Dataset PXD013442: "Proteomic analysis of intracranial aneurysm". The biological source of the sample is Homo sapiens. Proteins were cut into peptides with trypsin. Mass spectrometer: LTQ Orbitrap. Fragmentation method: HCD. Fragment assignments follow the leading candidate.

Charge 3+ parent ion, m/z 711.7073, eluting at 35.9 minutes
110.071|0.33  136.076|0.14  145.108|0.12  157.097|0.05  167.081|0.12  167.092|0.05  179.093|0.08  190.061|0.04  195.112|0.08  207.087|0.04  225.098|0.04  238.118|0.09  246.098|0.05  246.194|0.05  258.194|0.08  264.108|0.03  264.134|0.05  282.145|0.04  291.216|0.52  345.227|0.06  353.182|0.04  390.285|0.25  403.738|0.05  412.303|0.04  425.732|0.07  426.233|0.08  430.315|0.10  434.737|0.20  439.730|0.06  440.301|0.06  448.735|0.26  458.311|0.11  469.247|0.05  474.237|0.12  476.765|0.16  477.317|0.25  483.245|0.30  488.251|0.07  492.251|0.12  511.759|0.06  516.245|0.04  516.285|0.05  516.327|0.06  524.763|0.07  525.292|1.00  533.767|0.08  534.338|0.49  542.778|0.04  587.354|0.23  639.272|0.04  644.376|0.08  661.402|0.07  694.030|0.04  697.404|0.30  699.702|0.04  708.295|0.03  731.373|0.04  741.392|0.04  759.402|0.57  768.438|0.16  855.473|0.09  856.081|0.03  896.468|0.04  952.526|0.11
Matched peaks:
* 291.216 = y1
* 390.285 = y2
* 477.317 = y3
* 534.338 = y4
* 697.404 = y5
* 768.438 = y6
* 855.473 = y7
* 952.526 = y8
* 476.765 = y8^2+
* 525.292 = y9^2+
* 258.194 = b1
* 345.227 = b2
* 458.311 = b3
* 587.354 = b4
* 644.376 = b5
* 759.402 = b6
* 896.468 = b7
* 448.735 = b7^2+
* 492.251 = b8^2+
* 542.778 = b9^2+
* 516.327 = y4-18
* 516.285 = y9-18^2+
* 440.301 = b3-18
* 741.392 = b6-18
* 439.730 = b7-18^2+
* 483.245 = b8-18^2+
* 533.767 = b9-18^2+
* 430.315 = a3
* 195.112 = PP internal
* 207.087 = HS-18 internal
* 225.098 = HS internal
* 264.134 = PPS-18 internal
* 282.145 = PPS internal
* 353.182 = PPSA internal
* 516.245 = PPSAY internal
* 110.071 = immonium H
* 136.076 = immonium Y
* 145.108 = whole tag
Proposed peptide: [+144.1021]-LSLEGDHSTPPSAYGSVK[+144.1021] (prob. 0.99)
Formula: C88[13C]6H149N23[15N]2O31
Theoretical neutral mass: 2132.0993 Da
Error: +0.3 ppm
Cleavages seen: 17 of 17
Stretches of unproven order: none